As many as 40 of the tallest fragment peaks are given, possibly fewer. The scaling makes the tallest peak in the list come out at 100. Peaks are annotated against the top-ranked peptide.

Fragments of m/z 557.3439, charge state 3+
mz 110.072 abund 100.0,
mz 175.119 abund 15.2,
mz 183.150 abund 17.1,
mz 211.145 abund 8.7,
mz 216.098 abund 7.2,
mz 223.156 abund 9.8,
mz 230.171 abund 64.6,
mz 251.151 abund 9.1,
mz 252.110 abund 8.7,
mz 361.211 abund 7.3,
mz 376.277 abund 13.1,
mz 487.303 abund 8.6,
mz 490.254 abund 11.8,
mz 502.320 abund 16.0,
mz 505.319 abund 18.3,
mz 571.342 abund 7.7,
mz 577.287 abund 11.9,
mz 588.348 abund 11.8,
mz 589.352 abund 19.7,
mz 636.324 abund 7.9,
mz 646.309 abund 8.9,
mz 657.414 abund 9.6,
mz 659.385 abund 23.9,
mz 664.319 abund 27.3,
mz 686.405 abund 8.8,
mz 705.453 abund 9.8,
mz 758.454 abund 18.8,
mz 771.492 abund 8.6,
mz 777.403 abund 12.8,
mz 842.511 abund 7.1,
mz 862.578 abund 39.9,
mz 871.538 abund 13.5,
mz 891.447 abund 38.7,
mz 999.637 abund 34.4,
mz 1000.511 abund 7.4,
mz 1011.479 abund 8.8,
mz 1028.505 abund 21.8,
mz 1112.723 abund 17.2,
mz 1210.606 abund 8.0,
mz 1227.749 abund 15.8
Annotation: y1 (175.12), y5 (487.30), y6 (588.35), y7 (659.39), y8 (758.45), y9 (871.54), b3 (502.32), b4 (589.35), b5 (686.41), b4-H2O (571.34), cleaved tag (230.17)
Candidate sequences:
  SGK[TMT6plex]SPILVATAVAAR	near certain, 99%
PTMs: a TMT 6/10/11-plex tag on K3
Formula: C71[13C]4H133N20[15N]O21
Monoisotopic mass: 1669.0089 Da
Mass error: +0.6 ppm
Intensity explained: 29%
Cleavages seen: 9 of 14
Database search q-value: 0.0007
Precursor neutral mass: 1669.010 Da

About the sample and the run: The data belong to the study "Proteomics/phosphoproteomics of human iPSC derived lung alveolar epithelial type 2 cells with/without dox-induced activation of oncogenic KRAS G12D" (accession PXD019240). Organism of origin: Homo sapiens. Sample conditions: strain: iPSC line with NKX2-1 GFP and SFTPC tdTomato reporters; material: iPSC-derived alveolar epithelial type 2 cells; genotype: doxycycline-inducible KRAS G12D in AAVS1; extract: whole proteome; tmt mix: doxycycline vs vehicle. Protease: trypsin. Analysis was carried out on Q Exactive HF-X. Fragments with a clear isotope pattern were recalculated as singly charged ions.